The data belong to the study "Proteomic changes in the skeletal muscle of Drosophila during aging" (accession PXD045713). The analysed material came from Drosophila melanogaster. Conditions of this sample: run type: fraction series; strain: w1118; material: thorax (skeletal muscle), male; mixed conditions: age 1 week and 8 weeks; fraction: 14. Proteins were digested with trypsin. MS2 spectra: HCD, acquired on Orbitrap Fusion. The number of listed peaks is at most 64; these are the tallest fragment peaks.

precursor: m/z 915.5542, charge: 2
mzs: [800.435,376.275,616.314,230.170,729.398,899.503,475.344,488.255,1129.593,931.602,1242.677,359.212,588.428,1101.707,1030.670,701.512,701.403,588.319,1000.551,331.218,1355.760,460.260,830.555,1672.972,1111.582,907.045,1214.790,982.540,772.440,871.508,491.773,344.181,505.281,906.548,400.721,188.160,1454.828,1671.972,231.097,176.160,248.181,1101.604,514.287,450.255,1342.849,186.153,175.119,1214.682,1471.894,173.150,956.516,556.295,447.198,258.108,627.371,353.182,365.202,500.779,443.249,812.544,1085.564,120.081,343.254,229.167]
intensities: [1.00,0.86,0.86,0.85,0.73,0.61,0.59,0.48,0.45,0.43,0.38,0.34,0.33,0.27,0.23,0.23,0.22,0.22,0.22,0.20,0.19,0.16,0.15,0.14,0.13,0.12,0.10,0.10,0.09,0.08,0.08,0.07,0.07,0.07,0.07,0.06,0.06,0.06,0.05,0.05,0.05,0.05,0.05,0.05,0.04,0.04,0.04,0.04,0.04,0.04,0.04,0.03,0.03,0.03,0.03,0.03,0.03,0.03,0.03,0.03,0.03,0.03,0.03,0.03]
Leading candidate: [TMT6plex]-EEQLAVTELIVK[TMT6plex]
ID confidence: confident
Alternatives: none found
Mods: a TMT 6/10/11-plex tag on the N-terminus and a TMT 6/10/11-plex tag on K12 | Backbone bonds with an ion: 11 of 11 | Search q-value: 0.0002 | Observed mass: 1829.094 Da | Order not fixed by the main ion series: none
What each peak is:
* 230.170 = tag ion
* 231.097 = TE internal
* 258.108 = EQ internal
* 331.218 = a1
* 344.181 = TEL internal
* 359.212 = b1
* 376.275 = y1
* 443.249 = VTEL internal
* 460.260 = a2
* 475.344 = y2
* 488.255 = b2
* 588.319 = a3
* 588.428 = y3
* 616.314 = b3
* 701.403 = a4
* 701.512 = y4
* 729.398 = b4
* 772.440 = a5
* 800.435 = b5
* 812.544 = y5-H2O
* 830.555 = y5
* 871.508 = a6
* 899.503 = b6
* 906.548 = prec-H2O^2
* 907.045 = prec-NH3^2
* 931.602 = y6
* 982.540 = b7-H2O
* 1000.551 = b7
* 1030.670 = y7
* 1101.604 = a8
* 1101.707 = y8
* 1111.582 = b8-H2O
* 1129.593 = b8
* 1214.682 = a9
* 1214.790 = y9
* 1242.677 = b9
* 1342.849 = y10
* 1355.760 = b10
* 1454.828 = b11
* 1471.894 = y11